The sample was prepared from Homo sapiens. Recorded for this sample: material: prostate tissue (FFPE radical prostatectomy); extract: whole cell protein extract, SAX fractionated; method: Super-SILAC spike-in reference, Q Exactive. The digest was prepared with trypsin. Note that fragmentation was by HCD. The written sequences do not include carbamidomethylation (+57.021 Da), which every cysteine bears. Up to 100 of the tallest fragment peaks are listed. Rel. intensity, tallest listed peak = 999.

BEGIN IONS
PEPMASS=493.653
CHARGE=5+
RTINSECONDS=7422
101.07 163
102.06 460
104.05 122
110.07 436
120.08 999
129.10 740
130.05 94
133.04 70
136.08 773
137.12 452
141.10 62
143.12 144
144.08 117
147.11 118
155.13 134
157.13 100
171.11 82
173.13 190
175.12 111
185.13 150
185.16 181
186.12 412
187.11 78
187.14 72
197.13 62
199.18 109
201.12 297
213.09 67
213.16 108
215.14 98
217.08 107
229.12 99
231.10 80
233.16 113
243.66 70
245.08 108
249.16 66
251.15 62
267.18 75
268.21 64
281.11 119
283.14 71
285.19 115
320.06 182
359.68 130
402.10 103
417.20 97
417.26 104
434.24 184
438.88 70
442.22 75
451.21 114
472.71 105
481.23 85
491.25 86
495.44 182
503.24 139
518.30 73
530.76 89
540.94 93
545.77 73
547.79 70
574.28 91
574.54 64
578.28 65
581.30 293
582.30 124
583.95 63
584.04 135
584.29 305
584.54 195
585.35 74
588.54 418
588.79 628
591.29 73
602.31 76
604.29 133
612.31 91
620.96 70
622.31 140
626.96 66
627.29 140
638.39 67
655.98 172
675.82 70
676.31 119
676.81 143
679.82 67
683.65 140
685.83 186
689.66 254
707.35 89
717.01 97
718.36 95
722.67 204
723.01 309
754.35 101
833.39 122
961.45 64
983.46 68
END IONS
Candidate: IGKVTSEELHYFVQN[Deamidated]HFTSAR (98%)
PTMs: deamidation on N15
Chemical formula: C111H166N30O34
Monoisotopic mass: 2463.2183 Da
Explained intensity: 42%
Protein: Cytochrome b-c1 complex subunit 2, mitochondrial (UQCRC2, P22695)
Observed mass: 2463.229 Da
Ions assigned:
101.07 immonium Q
102.06 immonium E
110.07 immonium H
120.08 immonium F
136.08 immonium Y
141.10 b3-H2O++
143.12 a2
171.11 b2
175.12 y1
285.19 int(GKV)
359.68 y6++
417.20 y7++
434.24 y4
472.71 y8-NH3++
481.23 y8++
503.24 y12+++
530.76 y9++
540.94 y13+++
547.79 b10++
581.30 y5
583.95 y14+++
604.29 y10++
626.96 y15+++
627.29 y15+++ M+1
655.98 y16+++
685.83 y11++
689.66 y17+++
718.36 y6
722.67 y18+++
723.01 y18+++ M+1
754.35 y12++
833.39 y7
961.45 y8
983.46 y16++